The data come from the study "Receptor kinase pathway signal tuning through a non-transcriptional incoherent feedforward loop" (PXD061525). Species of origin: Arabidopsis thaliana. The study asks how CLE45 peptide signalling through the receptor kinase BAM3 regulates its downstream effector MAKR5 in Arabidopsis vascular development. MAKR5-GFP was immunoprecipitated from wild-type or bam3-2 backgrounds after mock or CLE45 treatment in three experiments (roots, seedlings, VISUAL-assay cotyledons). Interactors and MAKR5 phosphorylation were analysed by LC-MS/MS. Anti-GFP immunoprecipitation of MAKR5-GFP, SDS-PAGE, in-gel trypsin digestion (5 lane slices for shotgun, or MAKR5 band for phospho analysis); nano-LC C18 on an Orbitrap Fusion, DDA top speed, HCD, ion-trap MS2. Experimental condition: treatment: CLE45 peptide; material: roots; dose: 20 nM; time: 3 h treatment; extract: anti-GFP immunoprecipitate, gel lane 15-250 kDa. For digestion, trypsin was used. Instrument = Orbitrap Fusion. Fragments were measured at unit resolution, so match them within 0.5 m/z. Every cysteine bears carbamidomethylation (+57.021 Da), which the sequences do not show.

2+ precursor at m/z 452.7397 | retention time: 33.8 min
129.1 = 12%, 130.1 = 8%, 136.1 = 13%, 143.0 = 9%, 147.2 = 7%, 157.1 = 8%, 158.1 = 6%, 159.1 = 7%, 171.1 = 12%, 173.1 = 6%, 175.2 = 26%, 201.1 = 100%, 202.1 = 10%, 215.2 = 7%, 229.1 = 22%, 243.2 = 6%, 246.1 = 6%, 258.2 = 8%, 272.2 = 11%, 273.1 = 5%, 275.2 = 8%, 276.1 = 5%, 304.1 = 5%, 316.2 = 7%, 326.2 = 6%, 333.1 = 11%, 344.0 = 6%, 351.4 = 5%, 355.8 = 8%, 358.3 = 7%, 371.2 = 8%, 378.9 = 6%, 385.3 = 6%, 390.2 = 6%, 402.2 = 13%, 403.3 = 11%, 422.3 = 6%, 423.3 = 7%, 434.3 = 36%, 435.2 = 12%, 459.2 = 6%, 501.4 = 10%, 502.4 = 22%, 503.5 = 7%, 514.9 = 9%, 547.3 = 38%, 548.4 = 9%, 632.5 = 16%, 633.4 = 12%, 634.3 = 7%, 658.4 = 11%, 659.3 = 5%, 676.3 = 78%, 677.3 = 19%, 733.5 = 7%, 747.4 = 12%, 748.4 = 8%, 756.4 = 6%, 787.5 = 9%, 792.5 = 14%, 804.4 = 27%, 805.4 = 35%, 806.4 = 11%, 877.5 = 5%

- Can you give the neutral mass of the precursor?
  903.465 Da, calculated as (m/z − 1.00728) × 2.

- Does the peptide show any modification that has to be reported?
  Modifications to report: none.

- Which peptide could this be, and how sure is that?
  DIELTSAR
Match probability: 99%

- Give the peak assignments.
  201.1: a2; 676.3: y6; 547.3: y5; 434.3: y4; 175.2: y1; 229.1: b2; 677.3: y6 isotope; 435.2: y4 isotope; 333.1: y3; 658.4: y6-H2O; 548.4: y5 isotope; 157.1: y1-H2O; 358.3: b3; 316.2: y3-NH3; 246.1: y2

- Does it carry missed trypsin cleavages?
  None were missed.